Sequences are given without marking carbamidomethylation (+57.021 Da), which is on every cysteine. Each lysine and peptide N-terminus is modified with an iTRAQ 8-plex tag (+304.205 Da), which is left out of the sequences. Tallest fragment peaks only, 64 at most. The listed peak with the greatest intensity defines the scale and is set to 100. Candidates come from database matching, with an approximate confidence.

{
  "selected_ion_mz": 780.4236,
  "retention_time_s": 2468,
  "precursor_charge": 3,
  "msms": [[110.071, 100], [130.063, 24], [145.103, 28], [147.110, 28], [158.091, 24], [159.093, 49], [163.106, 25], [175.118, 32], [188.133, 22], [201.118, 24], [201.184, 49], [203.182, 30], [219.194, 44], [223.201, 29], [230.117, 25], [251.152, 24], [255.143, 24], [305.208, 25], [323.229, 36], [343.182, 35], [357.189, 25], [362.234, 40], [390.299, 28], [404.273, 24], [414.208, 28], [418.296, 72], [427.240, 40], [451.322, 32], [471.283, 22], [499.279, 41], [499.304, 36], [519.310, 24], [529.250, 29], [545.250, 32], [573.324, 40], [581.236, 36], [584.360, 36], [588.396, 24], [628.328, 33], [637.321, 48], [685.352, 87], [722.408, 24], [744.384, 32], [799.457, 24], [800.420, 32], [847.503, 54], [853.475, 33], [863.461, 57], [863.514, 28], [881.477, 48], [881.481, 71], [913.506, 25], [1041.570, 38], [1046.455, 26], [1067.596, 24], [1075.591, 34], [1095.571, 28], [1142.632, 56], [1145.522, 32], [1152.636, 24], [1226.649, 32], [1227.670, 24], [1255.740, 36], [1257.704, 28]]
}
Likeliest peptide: GM(ox)QLLHINAQLTDALQPR (prob. 0.98)
Molecular formula: C94[13C]7H171N30[15N]O30S
Error: -10.4 ppm
Bond coverage: 9 of 17
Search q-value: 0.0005
Protein match: Gamma-interferon-inducible lysosomal thiol reductase (IFI30, A0ABI8AEH2)
Protein's organism: Felis catus
Peak assignments: {"175.118": "y1", "584.360": "y5", "800.420": "y7", "913.506": "y8", "1041.570": "y9", "1226.649": "y11", "362.234": "b1", "637.321": "b3", "1227.670": "b8", "158.091": "y1-17", "255.143": "y2-17", "1095.571": "y10-17", "573.324": "b3-64", "110.071": "immonium H"}

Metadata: Species: Felis catus. Sample conditions: time: 7 days post-infection. The digest was prepared with trypsin. What were the spectra measured on? TripleTOF 5600.